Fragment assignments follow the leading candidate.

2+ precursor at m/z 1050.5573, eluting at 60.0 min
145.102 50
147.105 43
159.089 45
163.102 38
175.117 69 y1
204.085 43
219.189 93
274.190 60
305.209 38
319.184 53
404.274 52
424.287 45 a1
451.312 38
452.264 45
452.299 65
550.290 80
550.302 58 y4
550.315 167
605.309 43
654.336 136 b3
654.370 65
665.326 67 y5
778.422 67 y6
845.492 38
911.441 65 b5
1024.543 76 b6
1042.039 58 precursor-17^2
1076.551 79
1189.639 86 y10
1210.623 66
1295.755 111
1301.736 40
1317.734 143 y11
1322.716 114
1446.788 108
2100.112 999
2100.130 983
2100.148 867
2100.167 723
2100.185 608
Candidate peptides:
* [iTRAQ8plex]-FSDEQINAILDEVFR, strong
Modifications: an iTRAQ 8-plex tag on the N-terminus | Molecular formula: C87[13C]7H146N23[15N]O30 | Calculated monoisotopic mass: 2099.0842 Da | Precursor error: +7.5 ppm | Explained intensity: 13% | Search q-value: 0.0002 | Order not shown by the fragments: F1-D3, N7-I9, E12-F14

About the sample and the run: The biological source of the sample is Arachis hypogaea. Experimental condition: run type: fraction series; material: shell; extract: high-pH reversed-phase peptide fraction; itraq channels: mixed treatment conditions. The protease used was trypsin. Mass spectrometer: TripleTOF 5600.